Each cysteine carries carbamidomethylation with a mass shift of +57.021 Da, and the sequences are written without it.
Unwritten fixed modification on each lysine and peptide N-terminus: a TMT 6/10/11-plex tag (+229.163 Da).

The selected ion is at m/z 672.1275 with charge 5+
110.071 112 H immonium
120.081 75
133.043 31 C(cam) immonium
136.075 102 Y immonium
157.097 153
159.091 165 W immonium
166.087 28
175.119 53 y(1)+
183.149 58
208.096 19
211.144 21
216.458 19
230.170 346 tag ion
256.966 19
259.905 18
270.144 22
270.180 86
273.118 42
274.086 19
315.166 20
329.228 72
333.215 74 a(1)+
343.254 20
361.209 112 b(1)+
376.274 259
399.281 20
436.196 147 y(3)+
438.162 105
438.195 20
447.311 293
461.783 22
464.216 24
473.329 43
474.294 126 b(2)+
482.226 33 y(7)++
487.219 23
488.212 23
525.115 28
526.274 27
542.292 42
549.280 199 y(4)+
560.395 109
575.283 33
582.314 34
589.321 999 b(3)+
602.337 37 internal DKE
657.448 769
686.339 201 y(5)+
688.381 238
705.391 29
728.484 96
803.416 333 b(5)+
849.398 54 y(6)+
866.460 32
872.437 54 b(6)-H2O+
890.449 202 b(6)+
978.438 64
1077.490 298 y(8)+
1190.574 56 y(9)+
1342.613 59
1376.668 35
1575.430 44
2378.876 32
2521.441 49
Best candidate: MIDVDSLTDKECDWLNNYHLTCR
Reliability: 99%
Chemical formula: C138[13C]8H228N36[15N]2O46S3
Calculated monoisotopic mass: 3355.6041 Da
Precursor mass error: -0.9 ppm
Protein match: Xaa-Pro aminopeptidase 1 (XPNPEP1, Q9NQW7)
Position in protein: 571-593
Protein's organism: Homo sapiens
Order not fixed by the main ion series: V4-D5, L7-W14, T21-C22

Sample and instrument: The sample was prepared from Homo sapiens. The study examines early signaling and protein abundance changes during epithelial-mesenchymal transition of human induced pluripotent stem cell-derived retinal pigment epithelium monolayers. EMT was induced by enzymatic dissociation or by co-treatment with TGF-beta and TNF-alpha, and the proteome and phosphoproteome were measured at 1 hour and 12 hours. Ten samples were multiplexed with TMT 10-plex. Conditions of this sample: strain: hiPSC-derived retinal pigment epithelium (from IMR-90 fibroblast iPSCs); material: cells. Proteins were cut into peptides with trypsin. Data were collected on Q Exactive. Note that fragments of known charge are reported as if singly charged.